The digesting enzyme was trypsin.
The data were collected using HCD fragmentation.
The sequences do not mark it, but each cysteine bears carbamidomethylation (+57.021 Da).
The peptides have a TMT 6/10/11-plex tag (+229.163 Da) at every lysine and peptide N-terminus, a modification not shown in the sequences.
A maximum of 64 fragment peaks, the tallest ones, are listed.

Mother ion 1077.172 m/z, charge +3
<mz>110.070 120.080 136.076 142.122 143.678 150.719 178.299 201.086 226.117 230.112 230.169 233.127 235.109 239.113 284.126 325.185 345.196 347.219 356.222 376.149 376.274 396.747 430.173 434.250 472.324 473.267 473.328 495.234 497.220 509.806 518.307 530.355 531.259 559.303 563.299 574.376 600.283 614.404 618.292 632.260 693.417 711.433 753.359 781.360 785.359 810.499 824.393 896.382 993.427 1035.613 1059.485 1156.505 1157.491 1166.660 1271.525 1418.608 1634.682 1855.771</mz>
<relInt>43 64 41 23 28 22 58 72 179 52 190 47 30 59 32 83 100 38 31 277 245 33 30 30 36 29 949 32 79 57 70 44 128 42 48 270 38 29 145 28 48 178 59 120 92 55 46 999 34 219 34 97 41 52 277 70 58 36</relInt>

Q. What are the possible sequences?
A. DGESYDPYDFSEAETQMPQVHTPK
Conf.: secure

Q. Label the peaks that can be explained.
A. y1 = 376.274, y2 = 473.328, y3 = 574.376, y4 = 711.433, y4++ = 356.222, y5 = 810.499, y7 = 1035.613, y7++ = 518.307, y8 = 1166.660, b1 = 345.196, b3 = 531.259, b4 = 618.292, b5 = 781.360, b6 = 896.382, b7 = 993.427, b8 = 1156.505, b9 = 1271.525, b10 = 1418.608, b12 = 1634.682, y4-H2O = 693.417, y4-H2O++ = 347.219, y5-H2O++ = 396.747, y7-NH3++ = 509.806, b4-H2O = 600.283, a5 = 753.359, int(EA) = 201.086, int(PQ) = 226.117, int(TQ) = 230.112, int(FS) = 235.109, int(HT) = 239.113, int(PQV) = 325.185, int(YDP) = 376.149, immonium H = 110.070, immonium F = 120.080, immonium Y = 136.076, intact tag = 230.169